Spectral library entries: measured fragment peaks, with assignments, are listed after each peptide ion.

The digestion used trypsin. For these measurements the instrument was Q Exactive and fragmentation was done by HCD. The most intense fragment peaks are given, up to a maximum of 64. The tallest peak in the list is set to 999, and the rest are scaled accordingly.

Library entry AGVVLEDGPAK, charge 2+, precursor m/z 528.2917
74.06	136
84.04	206 imm E-H2O
84.08	999 imm K-NH3
86.10	716 imm L/I
87.06	92
101.07	104 a2
102.06	122 imm E
110.07	319
115.05	56
116.07	86
120.08	184
127.09	110
129.07	106 b2
129.10	754 y1-H2O
130.05	64
130.09	118 y1-NH3
131.08	58
136.08	908
147.11	157 y1
155.08	76
157.10	74
171.11	59
171.15	167
173.09	62
175.12	307
183.11	101
183.15	55
185.16	63
186.12	65
187.11	121
191.08	69
201.12	126 y2-NH3
204.13	58
207.11	76
226.12	99 int. GPA
227.10	56
228.13	373 b3
244.13	113 y5(2+)
247.14	152
270.11	57 int. DGP
315.20	114 y3
372.22	309 y4
374.24	60
476.24	80
487.25	202 y5
500.28	75
512.29	237
514.30	95
598.28	57 y6-H2O
616.29	158 y6
629.36	84
646.35	85
647.35	164
668.38	74
698.38	186
711.36	55 y7-H2O
729.38	374 y7
737.39	57
761.37	127
762.38	295
763.38	88
811.46	59
828.45	264 y8
873.45	77
Confidence: 99%

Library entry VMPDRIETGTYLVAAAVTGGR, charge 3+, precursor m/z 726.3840
155.12	302
158.09	57 y1-NH3
159.08	44 int. TG
169.10	50
171.11	91 int. VA
175.12	119 y1
185.16	154 int. LV-CO
201.12	73 int. VT
203.12	351 a2
211.01	99
211.14	48
213.16	74 int. LV
214.12	75 int. AAA
231.12	120 b2
233.13	50
235.14	46
242.15	81 int. VAA
272.13	53 y3-NH3
274.19	155
277.15	45 int. YL
283.14	67
285.19	60
289.16	133 y3
373.18	94 y4-NH3
389.18	51
390.21	284 y4
426.71	120
489.28	315 y5
500.22	46
508.25	83
517.75	51
560.31	442 y6
566.77	53
573.79	71
611.31	61 int. PDRIE
623.31	75 b11-H2O(2+)
631.35	635 y7
659.35	62
702.39	999 y8
712.36	68 int. PDRIET
801.46	448 y9
841.41	81 b7
852.42	91
867.97	51 y17(2+)
870.43	80
914.54	159 y10
968.45	82
969.44	53
974.01	266 y19(2+)
986.46	619
999.50	69 b9
1001.47	81
1005.49	68
1033.49	111
1056.52	57
1082.53	119 b10-H2O
1100.54	293 b10
1101.55	120
1146.58	145
1235.62	122
1263.60	237 b11
1348.69	104 a12
1376.68	135 b12
1377.70	182 b12 isotope
Confidence: 99%

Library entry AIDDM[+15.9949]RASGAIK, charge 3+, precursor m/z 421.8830
100.09	27
101.07	29
101.11	22 imm K
102.06	32
104.05	27 imm M
110.07	103
120.08	42
127.09	104
129.10	685 y1-H2O
130.09	376 y1-NH3
136.08	105
147.11	483 y1
157.10	43
157.13	999 a2
175.09	62
175.12	67
185.13	99 b2
203.08	27
232.14	27
235.12	29
237.12	118
253.09	32
260.20	83 y2
335.16	35
340.15	24
375.15	23
375.23	46
383.68	25
393.23	196 y8-CH4SO(2+)
416.19	21
425.23	91 y8(2+)
439.84	26
450.75	53
475.29	24 y5
498.27	28
508.26	219 y10-CH4SO(2+)
526.28	66
532.25	65
540.26	136 y10(2+)
564.80	30 y11-CH4SO(2+)
577.29	49
590.27	62
596.80	22 y11(2+)
604.37	22
607.78	28
611.36	47
639.35	54
669.30	25
675.36	24
685.29	42
703.35	30
705.29	21
728.33	54
749.29	36
756.33	210
766.36	111
792.33	62
820.32	185
841.41	129
869.41	96 b9-CH4SO
887.41	31
903.41	25
905.41	51 a9
933.40	50 b9
Confidence: 99%

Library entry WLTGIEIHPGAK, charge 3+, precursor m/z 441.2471
102.06	119 imm E
104.05	90
110.07	621 imm H
120.08	999
129.10	424 y1-H2O
130.06	198
130.09	136 y1-NH3
131.08	101
132.08	262
136.08	184
137.35	72
143.12	278
147.04	123
147.11	236 y1
155.08	113
157.13	140
159.08	143
159.09	674 imm W
169.13	117
170.06	559
171.11	73
175.12	254
183.15	116
186.20	75
187.09	99
197.13	121
198.13	111
200.14	231
211.14	120
213.16	69
215.14	144
217.13	105
218.15	86 y2
226.12	75 int. PGA
229.12	90
244.17	67
245.13	84
255.15	411 y5(2+)
272.18	304 a2
275.17	99 y3
283.14	68
288.20	98
310.21	75
342.24	80
367.20	86 y7-H2O(2+)
372.22	903 y4
380.19	94 int. EIH
390.21	91
394.19	78
399.21	107
461.25	187
509.28	104 y5
548.28	240
619.32	151
622.36	94 y6
719.37	77
722.90	77
733.38	74
751.40	227 y7
765.43	88
839.61	102
907.41	87
921.50	103 y9
1015.58	80
Confidence: 99%

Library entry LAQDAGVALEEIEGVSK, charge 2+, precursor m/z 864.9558
120.08	269
129.10	563 y1-H2O
136.08	337
144.37	200
147.11	261 y1
157.13	239 a2
175.12	280
185.13	435 b2
197.13	258
215.14	259
234.14	326 y2
244.09	859 int. QD
300.16	239 int. IEG
315.13	349 int. AQD
390.23	523 y4
519.28	390 y5
568.34	448
1003.53	292 y9
1040.52	282
1074.57	999 y10
1166.12	291
1230.67	356 y12
Confidence: 99%

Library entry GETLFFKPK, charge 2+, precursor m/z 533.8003
74.06	115 imm T
84.04	193 imm E-H2O
84.08	226 imm K-NH3
86.10	999 imm L/I
87.06	54
88.04	86
97.42	30
101.07	137
102.06	150 imm E
104.05	155
110.07	90
113.07	35
120.08	267 imm F
129.10	714 y1-H2O
130.09	70 y1-NH3
136.08	88
141.07	133
141.10	44
147.11	117 y1
159.08	234 a2
169.10	39
173.13	40
175.12	136
177.10	31
183.11	37
183.15	41
187.07	273 b2
187.11	79
187.14	217
200.14	144
201.12	49
215.14	104
218.15	137
226.15	90 y2-H2O
244.17	277 y2
261.16	61
267.15	58
270.11	127 b3-H2O
272.13	35
276.17	143
284.12	123
288.12	135 b3
291.14	34
295.14	32
310.11	37
333.17	51
355.16	43
355.20	47
362.21	54 int. TLF
372.26	76 y3
457.24	40
501.27	118
519.33	90 y4
550.27	111
555.19	36
585.30	79
621.31	74
666.40	186 y5
668.28	72
692.35	46
725.30	60
749.37	133
840.31	92
880.52	32 y7
Confidence: 99%